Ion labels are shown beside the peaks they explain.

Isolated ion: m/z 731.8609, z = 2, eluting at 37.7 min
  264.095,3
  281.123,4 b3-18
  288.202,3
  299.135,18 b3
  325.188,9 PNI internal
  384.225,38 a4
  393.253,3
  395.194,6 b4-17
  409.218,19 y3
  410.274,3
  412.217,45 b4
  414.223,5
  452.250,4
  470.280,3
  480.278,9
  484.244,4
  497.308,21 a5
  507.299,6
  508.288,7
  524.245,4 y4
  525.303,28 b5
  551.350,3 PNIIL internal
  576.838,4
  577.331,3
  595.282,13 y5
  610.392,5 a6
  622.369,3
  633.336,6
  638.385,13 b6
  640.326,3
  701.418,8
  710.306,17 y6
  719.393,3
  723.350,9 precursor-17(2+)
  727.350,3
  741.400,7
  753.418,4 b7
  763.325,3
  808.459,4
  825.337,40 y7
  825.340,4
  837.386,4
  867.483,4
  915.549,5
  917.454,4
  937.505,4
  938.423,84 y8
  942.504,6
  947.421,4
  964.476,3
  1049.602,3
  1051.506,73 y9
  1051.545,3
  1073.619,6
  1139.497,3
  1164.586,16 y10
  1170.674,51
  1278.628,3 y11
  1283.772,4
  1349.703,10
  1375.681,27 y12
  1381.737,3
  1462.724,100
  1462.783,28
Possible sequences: {"SPNIILDDADFSR": "very strong"}
Molecular formula: C63H99N17O23
Precursor mass error: -1.9 ppm
Explained intensity: 59%
Bond coverage: 10 of 12
Source protein: Aldehyde dehydrogenase (CCNA_00424, A0A0H3C6U9)
Residues: 250-262
Order not shown by the fragments: F11-R13

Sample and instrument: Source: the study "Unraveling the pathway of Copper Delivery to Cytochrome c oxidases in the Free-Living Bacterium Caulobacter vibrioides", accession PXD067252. Species sampled: Caulobacter vibrioides NA1000. The protease used was trypsin. Source instrument: timsTOF Pro.